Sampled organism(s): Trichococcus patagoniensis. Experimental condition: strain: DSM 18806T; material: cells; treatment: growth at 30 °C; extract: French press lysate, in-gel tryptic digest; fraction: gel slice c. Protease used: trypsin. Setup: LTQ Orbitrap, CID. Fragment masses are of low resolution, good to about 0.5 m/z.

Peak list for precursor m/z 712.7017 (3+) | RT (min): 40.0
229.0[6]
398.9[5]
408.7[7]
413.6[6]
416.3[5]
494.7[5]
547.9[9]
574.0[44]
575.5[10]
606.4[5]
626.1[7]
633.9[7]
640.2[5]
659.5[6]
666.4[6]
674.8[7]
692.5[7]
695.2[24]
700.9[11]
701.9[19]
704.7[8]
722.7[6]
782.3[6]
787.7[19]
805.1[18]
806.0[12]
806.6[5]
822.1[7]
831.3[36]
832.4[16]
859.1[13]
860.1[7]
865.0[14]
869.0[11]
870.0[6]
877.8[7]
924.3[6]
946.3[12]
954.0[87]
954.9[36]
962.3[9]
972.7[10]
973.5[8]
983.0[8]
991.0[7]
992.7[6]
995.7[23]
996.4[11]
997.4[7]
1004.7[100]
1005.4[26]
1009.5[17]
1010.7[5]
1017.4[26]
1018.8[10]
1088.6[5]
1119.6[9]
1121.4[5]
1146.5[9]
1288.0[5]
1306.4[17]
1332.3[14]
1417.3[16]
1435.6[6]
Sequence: KTGIEYIWQADEKVWNR
ID confidence: firm
Other possibilities: nothing close
PTMs: none
Molecular formula: C98H146N26O28
Calculated monoisotopic mass: 2135.0800 Da
Explained intensity: 41%
Bonds covered: 10 of 16
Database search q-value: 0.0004
Protein's organism: Trichococcus patagoniensis
Neutral mass: 2135.083 Da
Order not fixed by the main ion series: G3-I4, E5-Y6, W8-Q9, E12-K13, V14-W15, N16-R17
Explained peaks: 416.3 -> y6++, 574.0 -> y4, 666.4 -> y10++, 722.7 -> y11++, 805.1 -> b7, 831.3 -> y6 or b14++, 869.0 -> y13++, 924.3 -> b15++, 946.3 -> y7, 954.0 -> y15++, 1004.7 -> y16++, 1017.4 -> y8, 1119.6 -> b9